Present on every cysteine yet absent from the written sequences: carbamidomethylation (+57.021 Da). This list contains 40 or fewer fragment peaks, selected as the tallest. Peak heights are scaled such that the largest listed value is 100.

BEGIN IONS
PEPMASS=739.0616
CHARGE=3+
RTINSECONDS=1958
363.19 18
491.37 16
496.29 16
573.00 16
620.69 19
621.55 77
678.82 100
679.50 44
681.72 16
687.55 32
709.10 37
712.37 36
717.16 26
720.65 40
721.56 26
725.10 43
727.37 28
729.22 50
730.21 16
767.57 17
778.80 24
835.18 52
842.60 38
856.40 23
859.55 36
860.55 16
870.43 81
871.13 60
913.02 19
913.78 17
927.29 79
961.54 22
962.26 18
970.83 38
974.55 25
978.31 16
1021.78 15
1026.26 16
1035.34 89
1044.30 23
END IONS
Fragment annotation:
- 363.19: y3
- 859.55: y9
- 974.55: y10
- 687.55: y14++
- 727.37: b7
- 842.60: b8
- 621.55: b12++
- 678.82: b13++
- 778.80: b16++
- 835.18: b17++
- 870.43: b18++
- 927.29: b19++
- 970.83: b20++
- 1035.34: b21++
- 961.54: b20-H2O++
- 1026.26: b21-H2O++
- 860.55: y9 M+1
Suggested sequence: LSSGLRIN[Deamidated]RAGDDAAGLAISEK (0.80); LSSGLRINR[Deamidated]AGDDAAGLAISEK (0.10)
Source protein: Flagellin (hag, P02968); Position in protein: 30-51; Measured neutral mass: 2214.163 Da

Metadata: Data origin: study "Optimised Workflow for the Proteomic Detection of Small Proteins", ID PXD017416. Organism of origin: Bacillus subtilis subsp. subtilis str. 168. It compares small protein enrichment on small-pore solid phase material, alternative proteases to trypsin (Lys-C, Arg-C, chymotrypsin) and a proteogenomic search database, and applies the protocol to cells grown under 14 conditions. Experimental condition: strain: 168 trp+; material: cells (intracellular proteins); extract: Lys-C digest; method: LTQ Orbitrap Elite, CID. Digestion was done with trypsin. Precursor fragmentation: CID. MS2 resolution: low (0.5 m/z tolerance).